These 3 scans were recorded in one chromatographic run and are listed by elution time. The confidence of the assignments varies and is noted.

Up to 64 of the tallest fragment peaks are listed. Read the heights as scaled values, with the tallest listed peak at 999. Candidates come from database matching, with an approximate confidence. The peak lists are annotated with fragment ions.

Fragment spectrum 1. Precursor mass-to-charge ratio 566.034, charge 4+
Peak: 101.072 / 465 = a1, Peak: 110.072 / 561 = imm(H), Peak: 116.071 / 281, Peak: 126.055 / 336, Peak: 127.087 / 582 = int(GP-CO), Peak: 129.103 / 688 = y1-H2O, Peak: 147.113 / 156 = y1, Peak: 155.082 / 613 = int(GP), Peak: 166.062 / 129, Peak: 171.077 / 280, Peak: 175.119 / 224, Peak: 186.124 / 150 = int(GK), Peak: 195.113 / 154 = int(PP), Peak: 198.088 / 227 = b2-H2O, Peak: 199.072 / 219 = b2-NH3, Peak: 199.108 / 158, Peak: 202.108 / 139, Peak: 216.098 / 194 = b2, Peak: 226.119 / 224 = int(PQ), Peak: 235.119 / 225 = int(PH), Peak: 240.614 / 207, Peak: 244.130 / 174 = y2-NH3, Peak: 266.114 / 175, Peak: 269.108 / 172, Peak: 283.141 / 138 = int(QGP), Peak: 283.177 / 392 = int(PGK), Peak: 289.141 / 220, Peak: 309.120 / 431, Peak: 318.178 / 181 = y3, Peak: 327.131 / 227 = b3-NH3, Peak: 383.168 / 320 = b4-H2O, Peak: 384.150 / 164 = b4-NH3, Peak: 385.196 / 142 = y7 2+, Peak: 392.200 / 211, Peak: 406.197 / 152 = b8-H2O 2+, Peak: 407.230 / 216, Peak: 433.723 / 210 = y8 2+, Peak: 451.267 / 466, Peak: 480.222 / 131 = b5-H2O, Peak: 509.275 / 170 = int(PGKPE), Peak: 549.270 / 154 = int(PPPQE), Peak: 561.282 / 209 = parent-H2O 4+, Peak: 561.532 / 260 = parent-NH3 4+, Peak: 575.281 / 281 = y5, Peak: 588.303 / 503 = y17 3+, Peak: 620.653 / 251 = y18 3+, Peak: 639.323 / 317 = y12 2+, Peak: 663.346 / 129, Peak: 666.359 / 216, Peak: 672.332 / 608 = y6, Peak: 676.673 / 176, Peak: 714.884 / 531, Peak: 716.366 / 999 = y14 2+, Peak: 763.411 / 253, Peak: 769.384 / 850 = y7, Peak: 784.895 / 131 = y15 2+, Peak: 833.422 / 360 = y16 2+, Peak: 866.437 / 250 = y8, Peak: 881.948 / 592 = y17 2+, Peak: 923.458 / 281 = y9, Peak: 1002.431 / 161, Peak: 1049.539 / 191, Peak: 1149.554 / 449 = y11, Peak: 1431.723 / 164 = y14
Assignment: QSQGPPPHPGKPEGPPPQEGNK at M+1
Chance of being right: 90%
Molecular formula: C98H150N30O32 | Theoretical neutral mass: 2259.1032 Da | Bonds covered: 15 of 21

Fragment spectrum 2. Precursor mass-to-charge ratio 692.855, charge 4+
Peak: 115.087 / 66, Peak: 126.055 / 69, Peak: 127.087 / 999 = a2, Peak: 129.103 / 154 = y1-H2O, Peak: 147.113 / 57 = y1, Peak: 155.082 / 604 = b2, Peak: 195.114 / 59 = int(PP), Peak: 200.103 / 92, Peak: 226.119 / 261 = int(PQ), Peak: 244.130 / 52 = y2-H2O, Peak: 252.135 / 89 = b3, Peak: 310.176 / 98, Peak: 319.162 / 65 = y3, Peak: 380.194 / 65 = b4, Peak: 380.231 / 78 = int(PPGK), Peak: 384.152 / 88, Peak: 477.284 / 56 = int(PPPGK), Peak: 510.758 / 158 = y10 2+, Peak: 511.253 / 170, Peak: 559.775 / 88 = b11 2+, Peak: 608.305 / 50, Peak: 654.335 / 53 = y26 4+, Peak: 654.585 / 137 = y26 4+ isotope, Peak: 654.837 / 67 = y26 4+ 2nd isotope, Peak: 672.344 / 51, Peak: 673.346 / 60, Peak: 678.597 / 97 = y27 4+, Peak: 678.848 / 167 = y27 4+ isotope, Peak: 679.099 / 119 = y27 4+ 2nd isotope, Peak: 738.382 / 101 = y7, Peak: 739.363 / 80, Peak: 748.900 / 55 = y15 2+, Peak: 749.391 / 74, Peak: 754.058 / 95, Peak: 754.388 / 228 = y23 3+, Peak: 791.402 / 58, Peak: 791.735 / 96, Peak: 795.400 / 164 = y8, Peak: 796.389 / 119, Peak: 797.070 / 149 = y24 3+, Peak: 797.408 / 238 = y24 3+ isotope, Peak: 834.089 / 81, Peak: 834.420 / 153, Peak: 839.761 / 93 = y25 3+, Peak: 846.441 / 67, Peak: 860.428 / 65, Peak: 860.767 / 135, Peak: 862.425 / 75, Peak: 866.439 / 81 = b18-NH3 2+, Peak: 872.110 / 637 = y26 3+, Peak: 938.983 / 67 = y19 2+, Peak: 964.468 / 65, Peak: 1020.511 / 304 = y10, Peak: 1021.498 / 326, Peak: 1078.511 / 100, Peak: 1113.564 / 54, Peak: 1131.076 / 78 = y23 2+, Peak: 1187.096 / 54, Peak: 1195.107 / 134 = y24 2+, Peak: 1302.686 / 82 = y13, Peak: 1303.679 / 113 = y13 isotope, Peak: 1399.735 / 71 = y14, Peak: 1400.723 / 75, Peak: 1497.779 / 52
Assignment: GPPQQGGNRPQ(deam)GPPPPGKPQGPPPQGDK
Chance of being right: 50%
Other candidates: GPPQQGGNRPQGPPPPGKPQ(deam)GPPPQGDK (25%); GPPQQGGN(deam)RPQGPPPPGKPQGPPPQGDK (10%); GPPQQGGNRPQGPPPPGKPQGPPPQ(deam)GDK (10%)
Same sequence; the site is what is uncertain.

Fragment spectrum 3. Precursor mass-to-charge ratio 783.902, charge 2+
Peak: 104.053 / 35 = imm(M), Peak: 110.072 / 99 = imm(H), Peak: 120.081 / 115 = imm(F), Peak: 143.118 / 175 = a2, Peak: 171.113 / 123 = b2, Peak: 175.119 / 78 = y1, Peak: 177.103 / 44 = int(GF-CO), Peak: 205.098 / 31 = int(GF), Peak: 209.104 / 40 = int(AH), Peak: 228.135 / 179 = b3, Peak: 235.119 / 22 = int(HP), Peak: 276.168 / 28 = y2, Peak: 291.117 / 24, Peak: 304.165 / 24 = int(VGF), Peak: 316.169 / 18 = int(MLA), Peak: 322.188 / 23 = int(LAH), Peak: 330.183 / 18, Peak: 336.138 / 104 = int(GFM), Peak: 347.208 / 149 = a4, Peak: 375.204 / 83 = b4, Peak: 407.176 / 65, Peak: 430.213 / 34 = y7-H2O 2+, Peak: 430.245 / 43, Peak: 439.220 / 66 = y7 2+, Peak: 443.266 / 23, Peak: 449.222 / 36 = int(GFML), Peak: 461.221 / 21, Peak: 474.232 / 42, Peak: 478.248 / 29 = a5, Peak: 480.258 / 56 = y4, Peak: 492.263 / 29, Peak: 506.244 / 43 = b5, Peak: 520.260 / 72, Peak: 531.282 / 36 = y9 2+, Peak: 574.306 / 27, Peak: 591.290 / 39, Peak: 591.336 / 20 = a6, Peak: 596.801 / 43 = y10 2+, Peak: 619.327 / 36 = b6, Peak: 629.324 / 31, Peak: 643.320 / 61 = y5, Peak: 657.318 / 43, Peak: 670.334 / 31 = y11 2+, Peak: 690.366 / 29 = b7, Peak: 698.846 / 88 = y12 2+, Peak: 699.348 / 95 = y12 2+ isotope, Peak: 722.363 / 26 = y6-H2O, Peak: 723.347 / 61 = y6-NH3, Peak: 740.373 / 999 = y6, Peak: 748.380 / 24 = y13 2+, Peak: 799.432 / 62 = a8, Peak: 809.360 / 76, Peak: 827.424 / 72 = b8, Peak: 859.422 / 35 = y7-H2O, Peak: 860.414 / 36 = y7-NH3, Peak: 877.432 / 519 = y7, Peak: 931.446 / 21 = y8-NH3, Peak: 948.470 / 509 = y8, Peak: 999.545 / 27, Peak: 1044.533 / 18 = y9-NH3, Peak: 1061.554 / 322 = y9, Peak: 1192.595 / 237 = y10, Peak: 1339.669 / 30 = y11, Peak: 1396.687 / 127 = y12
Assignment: AVGFMLAHPYGFTR
Chance of being right: 99%
Molecular formula: C74H107N19O17S | Theoretical neutral mass: 1565.7813 Da | Bonds covered: 12 of 13

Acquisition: Derived from Homo sapiens. Conditions of this sample: material: stimulated saliva; extract: LysC and trypsin digest; method: nano-LC C18 reversed phase, Q Exactive HF, top12 DDA HCD. MS2 fragmentation method: HCD.